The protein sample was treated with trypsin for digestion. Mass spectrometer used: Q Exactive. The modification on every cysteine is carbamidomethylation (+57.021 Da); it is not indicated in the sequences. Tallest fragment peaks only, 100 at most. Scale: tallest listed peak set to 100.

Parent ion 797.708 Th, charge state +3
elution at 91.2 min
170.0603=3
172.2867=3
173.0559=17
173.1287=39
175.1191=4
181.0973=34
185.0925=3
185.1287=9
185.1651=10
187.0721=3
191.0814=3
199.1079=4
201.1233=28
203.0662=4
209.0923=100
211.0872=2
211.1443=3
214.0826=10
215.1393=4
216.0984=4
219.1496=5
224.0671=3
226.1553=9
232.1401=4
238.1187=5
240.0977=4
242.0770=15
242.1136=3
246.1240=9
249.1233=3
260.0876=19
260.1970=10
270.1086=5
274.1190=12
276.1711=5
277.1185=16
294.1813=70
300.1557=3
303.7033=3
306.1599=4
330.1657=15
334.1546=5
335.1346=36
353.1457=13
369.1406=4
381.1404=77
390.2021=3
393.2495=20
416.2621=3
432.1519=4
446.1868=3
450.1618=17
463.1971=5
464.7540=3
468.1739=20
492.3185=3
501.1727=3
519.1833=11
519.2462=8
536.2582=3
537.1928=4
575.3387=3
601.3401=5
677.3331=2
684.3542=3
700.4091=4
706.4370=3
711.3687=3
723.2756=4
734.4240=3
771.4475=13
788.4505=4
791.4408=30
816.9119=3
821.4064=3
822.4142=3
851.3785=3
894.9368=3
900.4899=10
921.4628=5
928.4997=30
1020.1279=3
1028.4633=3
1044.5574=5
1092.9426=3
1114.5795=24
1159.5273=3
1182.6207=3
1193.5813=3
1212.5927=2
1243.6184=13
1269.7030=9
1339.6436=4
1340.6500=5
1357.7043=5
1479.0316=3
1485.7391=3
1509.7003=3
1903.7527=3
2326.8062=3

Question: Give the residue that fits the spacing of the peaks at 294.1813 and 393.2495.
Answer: With a residue mass of 99.0684, valine (V) matches the gap of 99.0682.

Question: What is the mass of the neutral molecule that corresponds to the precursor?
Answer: 2390.102 Da, which is the difference m/z − 1.00728 multiplied by 3.

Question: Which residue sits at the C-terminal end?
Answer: Lysine [K].

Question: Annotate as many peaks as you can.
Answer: 294.1813 is y2 +FK, 393.2495 is y3 +V, 492.3185 is y4 +V, 734.4240 is y6 +NQ, 791.4408 is y7 +G, 928.4997 is y8 +H, 464.7540 is y8++, 1114.5795 is y9 +W, 1243.6184 is y10 +E, 1485.7391 is y12 +EL, 816.9119 is y13++ +F, 276.1711 is y2-H2O, 209.0923 is b2-H2O, 381.1404 is b4-H2O, 468.1739 is b5-H2O, 199.1079 is a2, 173.0559 is internal-GD, 203.0662 is internal-DS, 242.0770 is internal-GDS-H2O, 246.1240 is internal-SW-CO, 249.1233 is internal-FE-CO, 260.0876 is internal-GDS, 270.1086 is internal-PGD, 274.1190 is internal-SW, 277.1185 is internal-FE, 306.1599 is internal-WF-CO, 334.1546 is internal-WF, 390.2021 is internal-FEL, 463.1971 is internal-WFE, 519.2462 is internal-FELE

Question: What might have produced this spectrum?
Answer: EPGDSSWFELEWHGNQVVFK (prob. 99%)

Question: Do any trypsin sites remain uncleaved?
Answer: No.

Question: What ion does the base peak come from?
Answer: m/z 209.0923 is due to b2-H2O, that is, the first 2 residues (EP), charge 1+ after loss of water.